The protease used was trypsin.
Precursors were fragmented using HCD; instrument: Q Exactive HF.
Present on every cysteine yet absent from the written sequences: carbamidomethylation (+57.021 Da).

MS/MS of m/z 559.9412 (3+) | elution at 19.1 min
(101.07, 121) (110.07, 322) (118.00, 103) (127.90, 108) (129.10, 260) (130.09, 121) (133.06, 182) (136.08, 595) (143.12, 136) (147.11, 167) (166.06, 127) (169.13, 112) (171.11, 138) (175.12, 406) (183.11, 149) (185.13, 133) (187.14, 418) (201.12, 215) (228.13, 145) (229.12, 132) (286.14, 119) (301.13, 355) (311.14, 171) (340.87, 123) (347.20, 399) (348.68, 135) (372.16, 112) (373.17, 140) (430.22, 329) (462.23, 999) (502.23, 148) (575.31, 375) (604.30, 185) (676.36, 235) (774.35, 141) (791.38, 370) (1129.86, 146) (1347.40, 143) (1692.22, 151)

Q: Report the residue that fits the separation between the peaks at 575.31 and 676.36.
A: Peak-to-peak difference 101.05; matches threonine (T), residue mass 101.05.

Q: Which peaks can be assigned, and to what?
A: {"y1+": 175.12, "y3+": 347.20, "y4+": 462.23, "y5+": 575.31, "y6+": 676.36, "y7+": 791.38, "b2+": 301.13, "internal-LD-CO": 201.12, "internal-LD": 229.12, "internal-KED": 373.17, "immonium H": 110.07, "immonium Y": 136.08}

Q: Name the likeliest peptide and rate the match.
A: {"YHKEDTLDTIDATR": "high"}